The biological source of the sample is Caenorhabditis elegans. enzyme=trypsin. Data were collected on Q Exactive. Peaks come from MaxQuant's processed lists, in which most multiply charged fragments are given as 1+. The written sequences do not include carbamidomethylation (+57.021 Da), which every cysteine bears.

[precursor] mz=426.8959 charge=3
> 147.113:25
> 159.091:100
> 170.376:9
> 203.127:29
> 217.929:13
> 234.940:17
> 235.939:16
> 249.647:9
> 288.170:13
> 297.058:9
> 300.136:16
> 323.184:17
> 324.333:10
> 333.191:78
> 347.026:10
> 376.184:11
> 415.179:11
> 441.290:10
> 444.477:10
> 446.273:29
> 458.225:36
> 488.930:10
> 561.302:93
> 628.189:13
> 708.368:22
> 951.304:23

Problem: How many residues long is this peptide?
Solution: Its length is 10 residues.

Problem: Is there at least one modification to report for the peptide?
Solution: Negative.

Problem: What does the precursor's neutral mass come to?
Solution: Take the m/z, subtract 1.00728, multiply what remains by 3, and you get 1277.666 Da.

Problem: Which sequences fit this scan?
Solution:
* AKEELFDLWK - 0.99

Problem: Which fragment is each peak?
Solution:
m/z 147.11: y1
m/z 159.09: imm. W
m/z 333.19: y2
m/z 376.18: internal-LFD
m/z 446.27: y3
m/z 458.23: b4
m/z 561.30: y4
m/z 708.37: y5

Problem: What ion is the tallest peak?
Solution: The identity of the m/z 159.091 peak is imm. W: the immonium ion of tryptophan.